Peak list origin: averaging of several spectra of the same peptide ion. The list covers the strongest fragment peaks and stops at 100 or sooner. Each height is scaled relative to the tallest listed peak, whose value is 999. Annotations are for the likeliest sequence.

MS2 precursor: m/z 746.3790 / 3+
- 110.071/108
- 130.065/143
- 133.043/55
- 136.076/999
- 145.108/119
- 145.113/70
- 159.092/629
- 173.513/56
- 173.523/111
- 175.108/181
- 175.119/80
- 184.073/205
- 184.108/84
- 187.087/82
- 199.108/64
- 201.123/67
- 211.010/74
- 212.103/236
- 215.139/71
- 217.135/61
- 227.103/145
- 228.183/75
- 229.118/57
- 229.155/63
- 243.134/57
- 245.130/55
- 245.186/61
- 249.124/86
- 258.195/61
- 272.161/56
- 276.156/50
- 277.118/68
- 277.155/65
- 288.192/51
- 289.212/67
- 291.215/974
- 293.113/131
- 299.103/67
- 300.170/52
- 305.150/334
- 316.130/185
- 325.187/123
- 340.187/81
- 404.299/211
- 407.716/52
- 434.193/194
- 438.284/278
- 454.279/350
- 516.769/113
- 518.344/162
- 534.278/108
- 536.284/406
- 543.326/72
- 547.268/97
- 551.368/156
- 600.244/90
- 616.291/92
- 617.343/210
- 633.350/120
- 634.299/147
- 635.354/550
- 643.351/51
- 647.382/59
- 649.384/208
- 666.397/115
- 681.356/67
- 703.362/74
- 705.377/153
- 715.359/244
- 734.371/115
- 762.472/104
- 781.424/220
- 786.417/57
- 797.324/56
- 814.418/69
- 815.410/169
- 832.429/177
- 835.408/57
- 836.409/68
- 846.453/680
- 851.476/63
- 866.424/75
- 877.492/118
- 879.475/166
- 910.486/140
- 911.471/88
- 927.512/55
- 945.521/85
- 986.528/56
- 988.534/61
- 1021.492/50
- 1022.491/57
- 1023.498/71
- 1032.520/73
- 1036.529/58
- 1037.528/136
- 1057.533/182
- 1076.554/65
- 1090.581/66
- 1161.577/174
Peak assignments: y1 +K[+144.1021] (291.22), y2 +Y (454.28), y3 +Y (617.34), y5 +QS (832.43), y6 +L (945.52), y7 +M (1076.55), b1 +[+144.1021]-L (258.20), b3 +C[+57.0215]E (547.27), b4 +S (634.30), b6 +VI (846.45), b8 +WE (1161.58), y5-H2O (814.42), y5-NH3 (815.41), y5-H2O++ (407.72), y6-H2O (927.51), b4-H2O (616.29), b5-H2O (715.36), Imm-C(cam) (133.04), Imm-Y (136.08), Imm-W (159.09), whole tag (145.11)
Candidate: [+144.1021]-LC[+57.0215]ESVIWEMLQSYYK[+144.1021]
Estimated confidence: 0.99
Theoretical neutral mass: 2236.1152 Da; Share of listed intensity explained: 38%

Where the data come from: In terms of species, the sample is from Plasmodium falciparum. Precursor fragmentation: HCD.